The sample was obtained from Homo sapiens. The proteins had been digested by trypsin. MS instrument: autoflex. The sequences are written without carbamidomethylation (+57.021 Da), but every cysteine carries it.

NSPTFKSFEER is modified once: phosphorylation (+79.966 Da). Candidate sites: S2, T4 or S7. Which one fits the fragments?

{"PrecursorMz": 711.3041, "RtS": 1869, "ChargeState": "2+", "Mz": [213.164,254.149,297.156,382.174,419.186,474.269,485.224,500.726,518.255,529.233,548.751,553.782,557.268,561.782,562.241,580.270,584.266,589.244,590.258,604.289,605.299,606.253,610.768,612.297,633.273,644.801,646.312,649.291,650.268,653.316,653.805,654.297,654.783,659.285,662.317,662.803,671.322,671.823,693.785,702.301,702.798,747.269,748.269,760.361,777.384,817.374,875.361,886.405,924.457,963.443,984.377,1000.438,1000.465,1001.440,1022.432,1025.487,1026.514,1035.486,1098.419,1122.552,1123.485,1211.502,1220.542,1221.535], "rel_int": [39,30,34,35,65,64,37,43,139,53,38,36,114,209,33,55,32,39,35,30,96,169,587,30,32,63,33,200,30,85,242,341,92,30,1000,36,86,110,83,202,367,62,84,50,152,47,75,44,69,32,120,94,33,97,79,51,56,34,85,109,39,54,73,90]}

Modified at S7: NSPTFKS[+79.9663]FEER. The ions y(5) at 747.269, y(6) at 875.361 and y(7) at 1022.432 fit S7 and not T4. Agreement with y(9)(2+) at 610.768, y(6) at 875.361 and y(7) at 1022.432 is found for S7 but not for S2.

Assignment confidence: almost certain
Marked peaks:
580.270: y(4)
747.269: y(5) +S[+79.9663]
875.361: y(6) +K
1022.432: y(7) +F
1123.485: y(8) +T
562.241: y(8)(2+)
1220.542: y(9) +P
610.768: y(9)(2+)
649.291: y(5)-H3PO4
777.384: y(6)-H3PO4
924.457: y(7)-H3PO4
1025.487: y(8)-H3PO4
1122.552: y(9)-H3PO4
561.782: y(9)-H3PO4(2+)
605.299: y(10)-H3PO4(2+)
382.174: b(4)-H2O
529.233: b(5)-H2O
662.317: precursor-H3PO4(2+)
702.301: precursor-H2O(2+)
702.798: precursor-NH3(2+)
474.269: PTFK internal
1221.535: y(9) iso1